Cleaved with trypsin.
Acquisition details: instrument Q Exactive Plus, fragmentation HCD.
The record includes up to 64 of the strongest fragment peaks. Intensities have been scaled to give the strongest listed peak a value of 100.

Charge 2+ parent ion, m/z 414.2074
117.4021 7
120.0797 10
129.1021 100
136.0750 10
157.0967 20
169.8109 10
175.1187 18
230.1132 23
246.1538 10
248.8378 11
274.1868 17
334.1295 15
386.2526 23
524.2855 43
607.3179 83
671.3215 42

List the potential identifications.
GVM(ox)SYVR
Certainty: 98%
Lower-ranked matches: none in contention

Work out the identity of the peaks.
175.1187 is y1, 274.1868 is y2, 524.2855 is y4, 671.3215 is y5, 157.0967 is b2, 607.3179 is y5-CH4SO, 129.1021 is a2, 136.0750 is immonium Y

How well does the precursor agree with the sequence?
The calculated value is m/z 414.2076, and the resulting error is -0.6 ppm.

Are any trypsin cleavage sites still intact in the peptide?
Zero missed sites.

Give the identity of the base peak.
Identity of m/z 129.1021: a2 - the first 2 residues (GV), charge 1+, minus CO.

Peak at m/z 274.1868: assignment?
Assignment for m/z 274.1868: y2, i.e. the last 2 residues (VR), charge 1+.